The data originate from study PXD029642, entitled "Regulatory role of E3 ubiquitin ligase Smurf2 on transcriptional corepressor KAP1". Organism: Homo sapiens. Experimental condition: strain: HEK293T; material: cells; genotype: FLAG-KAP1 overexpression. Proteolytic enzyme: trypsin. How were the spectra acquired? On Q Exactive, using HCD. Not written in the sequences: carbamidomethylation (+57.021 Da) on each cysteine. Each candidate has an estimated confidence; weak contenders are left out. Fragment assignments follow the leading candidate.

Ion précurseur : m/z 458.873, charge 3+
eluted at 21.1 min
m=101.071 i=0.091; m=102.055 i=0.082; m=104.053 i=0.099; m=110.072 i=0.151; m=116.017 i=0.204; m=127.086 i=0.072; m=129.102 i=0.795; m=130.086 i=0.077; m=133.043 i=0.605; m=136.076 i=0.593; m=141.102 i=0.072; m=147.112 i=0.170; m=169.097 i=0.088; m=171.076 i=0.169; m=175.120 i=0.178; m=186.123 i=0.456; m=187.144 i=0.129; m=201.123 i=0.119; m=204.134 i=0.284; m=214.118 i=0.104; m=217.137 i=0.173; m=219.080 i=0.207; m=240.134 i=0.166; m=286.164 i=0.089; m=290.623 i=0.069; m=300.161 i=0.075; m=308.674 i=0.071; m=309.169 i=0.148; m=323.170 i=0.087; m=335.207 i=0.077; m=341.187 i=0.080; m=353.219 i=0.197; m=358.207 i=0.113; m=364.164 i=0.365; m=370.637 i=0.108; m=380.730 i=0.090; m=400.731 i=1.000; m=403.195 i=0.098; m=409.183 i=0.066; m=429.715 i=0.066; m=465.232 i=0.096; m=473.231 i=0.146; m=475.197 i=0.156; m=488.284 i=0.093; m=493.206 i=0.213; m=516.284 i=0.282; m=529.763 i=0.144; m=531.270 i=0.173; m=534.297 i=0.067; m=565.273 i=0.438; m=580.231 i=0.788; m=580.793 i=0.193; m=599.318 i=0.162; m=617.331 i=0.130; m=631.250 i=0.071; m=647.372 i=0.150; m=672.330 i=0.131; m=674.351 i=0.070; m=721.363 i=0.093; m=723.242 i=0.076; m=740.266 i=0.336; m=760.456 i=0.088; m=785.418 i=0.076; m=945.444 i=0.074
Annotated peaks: 129.102 -> y1-18, 133.043 -> imm(C(cam)), 136.076 -> imm(Y), 186.123 -> y2-18, 364.164 -> y3, 740.266 -> y6, 204.134 -> y2, 516.284 -> b4-18, 493.206 -> y4, 353.219 -> b3-18, 147.112 -> y1, 240.134 -> b2-18, 475.197 -> y4-18, 309.169 -> b5-18^2+, 617.331 -> b5-18, 370.637 -> y6^2+, 102.055 -> a1, 130.086 -> y1-17, 723.242 -> y6-17, 290.623 -> y5^2+
Top candidate: EKIYTCSECGK
Probability: 80%
Other candidates: EKLYTCSECGK 20%